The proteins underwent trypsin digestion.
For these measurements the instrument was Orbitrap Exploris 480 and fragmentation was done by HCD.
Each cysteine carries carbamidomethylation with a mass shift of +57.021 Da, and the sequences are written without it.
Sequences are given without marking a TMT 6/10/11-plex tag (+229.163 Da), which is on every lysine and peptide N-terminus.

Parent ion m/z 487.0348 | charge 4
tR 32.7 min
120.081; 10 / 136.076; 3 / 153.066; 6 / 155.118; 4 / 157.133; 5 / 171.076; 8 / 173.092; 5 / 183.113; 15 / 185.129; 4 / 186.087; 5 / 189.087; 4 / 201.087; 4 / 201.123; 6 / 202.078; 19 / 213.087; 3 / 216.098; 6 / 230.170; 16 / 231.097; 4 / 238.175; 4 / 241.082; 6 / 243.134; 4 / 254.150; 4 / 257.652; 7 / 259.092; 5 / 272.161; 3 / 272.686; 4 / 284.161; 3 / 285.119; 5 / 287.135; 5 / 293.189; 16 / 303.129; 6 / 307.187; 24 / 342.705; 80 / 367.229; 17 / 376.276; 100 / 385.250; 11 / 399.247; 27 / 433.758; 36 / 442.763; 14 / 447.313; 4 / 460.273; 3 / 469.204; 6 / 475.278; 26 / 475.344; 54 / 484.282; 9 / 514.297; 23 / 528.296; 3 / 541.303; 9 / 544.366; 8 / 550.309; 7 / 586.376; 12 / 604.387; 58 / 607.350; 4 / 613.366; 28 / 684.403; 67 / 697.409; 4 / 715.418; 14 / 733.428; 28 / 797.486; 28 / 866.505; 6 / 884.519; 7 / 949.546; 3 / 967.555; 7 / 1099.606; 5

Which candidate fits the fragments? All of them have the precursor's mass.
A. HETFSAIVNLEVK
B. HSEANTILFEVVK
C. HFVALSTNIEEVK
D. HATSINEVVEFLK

C, i.e. HFVALSTNIEEVK. b and y ions matched in the spectrum: 5 for A, 4 for B, 18 for C and 3 for D.

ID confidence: 99%
Fragment ions:
y(1) 376.276
b(4)²⁺ 342.705
b(4) 684.403
y(3) 604.387
y(2) 475.344
b(6)-H2O²⁺ 433.758
y(4) 733.428
b(3) 613.366
b(5) 797.486
b(5)²⁺ 399.247
b(3)²⁺ 307.187
b(2) 514.297
b(1) 367.229
cleaved tag 230.170
internal-LS-H2O 183.113
y(4)-H2O 715.418
b(6)²⁺ 442.763
y(3)-H2O 586.376
imm. F 120.081
b(8)-H2O²⁺ 541.303
b(7)-H2O²⁺ 484.282
internal-ST-H2O 171.076
b(2)²⁺ 257.652
b(6) 884.519
b(8)²⁺ 550.309
b(7)-H2O 967.555
internal-LS 201.123
b(6)-H2O 866.505
internal-TN 216.098
internal-STN 303.129
internal-EE-H2O 241.082
internal-EE 259.092
b(8) 1099.606
internal-STN-H2O 285.119
internal-AL-CO 157.133
internal-IE 243.134
internal-AL 185.129
internal-ST 189.087
internal-EE-CO 231.097
y(2)²⁺ 238.175
internal-ALS-H2O 254.150
internal-ALS 272.161